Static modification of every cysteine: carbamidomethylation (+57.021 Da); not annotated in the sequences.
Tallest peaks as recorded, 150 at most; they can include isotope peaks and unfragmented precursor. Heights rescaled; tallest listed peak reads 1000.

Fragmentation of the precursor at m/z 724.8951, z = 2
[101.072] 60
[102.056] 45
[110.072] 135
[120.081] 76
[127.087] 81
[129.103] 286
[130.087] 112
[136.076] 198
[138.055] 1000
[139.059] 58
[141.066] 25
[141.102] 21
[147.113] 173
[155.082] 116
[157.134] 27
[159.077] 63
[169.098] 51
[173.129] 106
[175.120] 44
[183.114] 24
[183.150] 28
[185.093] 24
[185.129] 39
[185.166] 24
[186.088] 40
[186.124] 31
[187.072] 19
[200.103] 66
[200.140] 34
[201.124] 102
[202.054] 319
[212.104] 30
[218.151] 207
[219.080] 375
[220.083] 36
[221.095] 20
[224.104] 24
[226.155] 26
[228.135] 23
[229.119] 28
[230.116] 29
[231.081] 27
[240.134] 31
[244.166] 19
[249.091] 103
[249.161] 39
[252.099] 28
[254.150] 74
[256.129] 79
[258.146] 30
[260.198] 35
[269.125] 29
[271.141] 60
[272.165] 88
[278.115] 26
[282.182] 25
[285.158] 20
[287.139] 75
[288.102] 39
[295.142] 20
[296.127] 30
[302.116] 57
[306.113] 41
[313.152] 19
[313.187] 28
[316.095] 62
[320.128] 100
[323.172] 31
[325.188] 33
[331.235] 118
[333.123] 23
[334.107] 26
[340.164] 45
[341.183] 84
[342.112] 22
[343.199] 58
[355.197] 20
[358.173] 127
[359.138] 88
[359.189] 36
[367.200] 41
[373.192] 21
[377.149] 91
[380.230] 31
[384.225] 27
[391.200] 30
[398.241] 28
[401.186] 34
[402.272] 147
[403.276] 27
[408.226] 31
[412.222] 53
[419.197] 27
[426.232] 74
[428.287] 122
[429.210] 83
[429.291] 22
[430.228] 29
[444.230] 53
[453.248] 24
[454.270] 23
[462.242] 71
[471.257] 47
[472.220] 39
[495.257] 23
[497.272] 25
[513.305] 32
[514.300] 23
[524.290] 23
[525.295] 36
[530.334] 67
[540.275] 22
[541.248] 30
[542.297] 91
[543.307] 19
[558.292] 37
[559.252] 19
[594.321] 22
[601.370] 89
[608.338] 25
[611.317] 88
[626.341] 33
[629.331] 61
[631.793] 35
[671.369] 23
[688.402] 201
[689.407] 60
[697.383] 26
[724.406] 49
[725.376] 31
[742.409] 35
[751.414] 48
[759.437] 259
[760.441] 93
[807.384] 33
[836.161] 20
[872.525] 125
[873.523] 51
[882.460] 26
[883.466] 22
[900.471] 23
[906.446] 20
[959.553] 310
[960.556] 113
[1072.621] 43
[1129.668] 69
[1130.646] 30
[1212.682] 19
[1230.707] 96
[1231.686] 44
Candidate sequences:
1. AM[Oxidation]TGLSLASAQAIAK: secure, 99%
Elemental formula: C61H109N17O21S; Calculated mass: 1447.7705 Da; Mass error: +3.6 ppm; Share of listed intensity explained: 45%; Measured neutral mass: 1447.776 Da; Stretches of unproven order: A1-M2
Identified fragments:
147.11 → y1
218.15 → y2
331.24 → y3
402.27 → y4
530.33 → y5
601.37 → y6
688.40 → y7
759.44 → y8
872.53 → y9
959.55 → y10
1129.67 → y12
1230.71 → y13
219.08 → b2
320.13 → b3
377.15 → b4
129.10 → y1-H2O
130.09 → y1-NH3
200.14 → y2-H2O
201.12 → y2-NH3
513.31 → y5-NH3
671.37 → y7-NH3
742.41 → y8-NH3
155.08 → b2-CH4SO
256.13 → b3-CH4SO
302.12 → b3-H2O
313.15 → b4-CH4SO
359.14 → b4-H2O
472.22 → b5-H2O
559.25 → b6-H2O
212.10 → int(ASA-H2O)
230.12 → int(ASA)
240.13 → int(GLS-H2O)
258.15 → int(GLS)
271.14 → int(AQA)
288.10 → int(M[Oxidation]TG-H2O)
306.11 → int(M[Oxidation]TG)
313.19 → int(QAI)
343.20 → int(LASA)
358.17 → int(ASAQ)
384.23 → int(AQAI)
419.20 → int(M[Oxidation]TGL)
101.07 → immonium Q
220.08 → b2 13C
403.28 → y4 13C
689.41 → y7 13C
760.44 → y8 13C
873.52 → y9 13C
960.56 → y10 13C

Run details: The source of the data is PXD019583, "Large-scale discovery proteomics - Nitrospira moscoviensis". Biological source: Nitrospira moscoviensis. Recorded for this sample: strain: M-1; genome: NZ_CP011801.1; material: cells; medium: NOB mineral salts medium with nitrite; setting: membrane bioreactor, steady state; extract: membrane protein fraction (DDM solubilised). Protease: trypsin. The mass spectrometer was Q Exactive.